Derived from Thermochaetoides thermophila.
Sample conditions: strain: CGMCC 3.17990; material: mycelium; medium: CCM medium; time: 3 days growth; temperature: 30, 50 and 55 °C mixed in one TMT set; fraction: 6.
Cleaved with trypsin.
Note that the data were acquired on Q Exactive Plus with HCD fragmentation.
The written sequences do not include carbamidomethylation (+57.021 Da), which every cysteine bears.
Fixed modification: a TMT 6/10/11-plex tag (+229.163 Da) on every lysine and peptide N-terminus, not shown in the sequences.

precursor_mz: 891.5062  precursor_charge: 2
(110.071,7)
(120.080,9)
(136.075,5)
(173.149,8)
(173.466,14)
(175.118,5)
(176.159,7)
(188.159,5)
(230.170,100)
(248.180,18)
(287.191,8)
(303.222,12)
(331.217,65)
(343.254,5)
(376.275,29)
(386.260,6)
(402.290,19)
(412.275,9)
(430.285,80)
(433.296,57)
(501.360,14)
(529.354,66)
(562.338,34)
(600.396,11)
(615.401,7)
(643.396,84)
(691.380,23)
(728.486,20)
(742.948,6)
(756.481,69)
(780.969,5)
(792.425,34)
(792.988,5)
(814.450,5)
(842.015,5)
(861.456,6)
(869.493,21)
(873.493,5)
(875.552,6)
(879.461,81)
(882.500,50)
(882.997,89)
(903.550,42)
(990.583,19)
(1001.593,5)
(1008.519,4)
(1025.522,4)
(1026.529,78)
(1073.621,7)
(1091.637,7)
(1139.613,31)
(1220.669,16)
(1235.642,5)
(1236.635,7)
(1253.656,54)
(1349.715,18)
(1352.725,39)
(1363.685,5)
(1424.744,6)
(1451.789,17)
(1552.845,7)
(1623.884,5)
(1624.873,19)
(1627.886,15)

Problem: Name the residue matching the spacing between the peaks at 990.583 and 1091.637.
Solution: Taking the difference yields 101.054, in agreement with threonine (T), residue mass 101.048.

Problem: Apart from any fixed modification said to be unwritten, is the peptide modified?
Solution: No modifications to list.

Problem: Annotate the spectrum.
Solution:
y1: 376.275
y2: 433.296
y3: 562.338
y4: 691.380
y5: 792.425
y6: 879.461
y7: 1026.529
y8: 1139.613
y9: 1253.656
y10: 1352.725
y11: 1451.789
b1: 331.217
b2: 430.285
b3: 529.354
b4: 643.396
b5: 756.481
b6: 903.550
b7: 990.583
b8: 1091.637
b9: 1220.669
b10: 1349.715
y6-H2O: 861.456
y7-H2O: 1008.519
y9-H2O: 1235.642
y9-NH3: 1236.635
b2-H2O: 412.275
b8-H2O: 1073.621
a1: 303.222
a2: 402.290
a3: 501.360
a4: 615.401
a5: 728.486
a6: 875.552
parent-H2O 2+: 882.500
parent-NH3 2+: 882.997
F immonium: 120.080
intact tag: 230.170

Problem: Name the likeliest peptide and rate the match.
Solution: TVVNLFSTEEGK (confidence 99%)